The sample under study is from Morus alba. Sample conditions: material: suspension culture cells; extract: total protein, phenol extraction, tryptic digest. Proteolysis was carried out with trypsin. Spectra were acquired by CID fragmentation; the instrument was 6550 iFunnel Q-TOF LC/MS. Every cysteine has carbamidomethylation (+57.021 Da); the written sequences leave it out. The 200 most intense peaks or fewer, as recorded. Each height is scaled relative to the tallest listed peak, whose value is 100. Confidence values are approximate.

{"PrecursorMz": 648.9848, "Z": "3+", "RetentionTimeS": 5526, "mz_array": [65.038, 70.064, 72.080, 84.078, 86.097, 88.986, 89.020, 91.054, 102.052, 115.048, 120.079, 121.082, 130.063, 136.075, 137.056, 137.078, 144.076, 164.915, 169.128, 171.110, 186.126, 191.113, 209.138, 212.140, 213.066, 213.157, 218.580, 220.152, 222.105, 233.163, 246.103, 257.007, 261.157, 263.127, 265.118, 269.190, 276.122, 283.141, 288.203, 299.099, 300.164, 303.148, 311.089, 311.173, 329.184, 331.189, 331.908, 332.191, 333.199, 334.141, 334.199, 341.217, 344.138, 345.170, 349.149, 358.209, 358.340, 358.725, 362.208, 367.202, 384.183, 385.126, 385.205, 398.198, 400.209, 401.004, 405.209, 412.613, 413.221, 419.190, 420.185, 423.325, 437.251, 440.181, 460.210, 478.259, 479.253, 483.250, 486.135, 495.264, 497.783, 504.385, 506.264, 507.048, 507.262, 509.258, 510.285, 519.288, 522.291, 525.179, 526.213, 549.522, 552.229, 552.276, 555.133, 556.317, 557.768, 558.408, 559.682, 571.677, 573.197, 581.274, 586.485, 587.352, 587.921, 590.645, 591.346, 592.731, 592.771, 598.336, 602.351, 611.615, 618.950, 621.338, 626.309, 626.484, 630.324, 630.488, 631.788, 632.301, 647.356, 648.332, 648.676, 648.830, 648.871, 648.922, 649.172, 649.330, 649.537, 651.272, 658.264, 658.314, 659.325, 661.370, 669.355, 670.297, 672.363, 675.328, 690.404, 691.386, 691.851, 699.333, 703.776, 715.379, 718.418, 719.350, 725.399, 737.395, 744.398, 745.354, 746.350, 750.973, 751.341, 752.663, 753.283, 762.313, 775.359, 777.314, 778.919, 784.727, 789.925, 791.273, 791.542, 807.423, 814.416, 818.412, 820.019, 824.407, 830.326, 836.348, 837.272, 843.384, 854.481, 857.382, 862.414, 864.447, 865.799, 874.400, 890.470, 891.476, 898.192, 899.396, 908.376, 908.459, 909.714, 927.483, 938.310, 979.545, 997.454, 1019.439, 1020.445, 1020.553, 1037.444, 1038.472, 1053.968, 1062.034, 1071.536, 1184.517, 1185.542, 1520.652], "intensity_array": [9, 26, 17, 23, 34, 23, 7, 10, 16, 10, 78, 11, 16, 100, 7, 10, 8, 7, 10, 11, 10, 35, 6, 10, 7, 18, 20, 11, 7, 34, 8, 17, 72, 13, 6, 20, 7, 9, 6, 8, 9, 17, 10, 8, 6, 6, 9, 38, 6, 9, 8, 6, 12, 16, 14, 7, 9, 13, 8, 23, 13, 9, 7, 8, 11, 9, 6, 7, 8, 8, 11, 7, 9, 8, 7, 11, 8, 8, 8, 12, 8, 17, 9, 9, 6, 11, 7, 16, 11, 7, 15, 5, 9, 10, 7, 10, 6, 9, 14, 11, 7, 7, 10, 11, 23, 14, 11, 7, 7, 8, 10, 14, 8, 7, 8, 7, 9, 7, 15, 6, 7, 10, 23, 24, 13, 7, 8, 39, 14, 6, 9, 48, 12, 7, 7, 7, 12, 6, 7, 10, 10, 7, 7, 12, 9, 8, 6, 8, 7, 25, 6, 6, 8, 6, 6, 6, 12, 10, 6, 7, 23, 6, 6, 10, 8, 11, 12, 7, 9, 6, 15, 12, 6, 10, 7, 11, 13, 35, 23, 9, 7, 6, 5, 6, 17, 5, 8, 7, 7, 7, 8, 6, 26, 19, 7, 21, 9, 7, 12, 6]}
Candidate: LFTSGIAAFYESYYANK
How sure: confident
Calculated mass: 1943.9305 Da; Mass error: +1.0 ppm; Intensity explained: 27%; Source protein: monodehydroascorbate reductase (NADH) (L484_013778, W9QI51); Position in protein: 202-218
Fragment ions: 86.097 is imm L/I; 120.079 is imm F; 121.082 is imm F 13C; 136.075 is imm Y; 137.078 is imm Y 13C; 233.163 is a2; 261.157 is b2; 332.191 is y3; 349.149 is YAN internal; 362.208 is b3; 440.181 is FYE internal; 495.264 is y4; 506.264 is b5; 592.771 is y9²⁺; 658.314 is y5; 672.363 is b7-H2O; 745.354 is y6; 857.382 is y7-NH3; 874.400 is y7; 890.470 is b9-H2O; 891.476 is b9-H2O 13C; 1019.439 is y8-H2O; 1020.445 is y8-NH3; 1037.444 is y8; 1071.536 is b10; 1184.517 is y9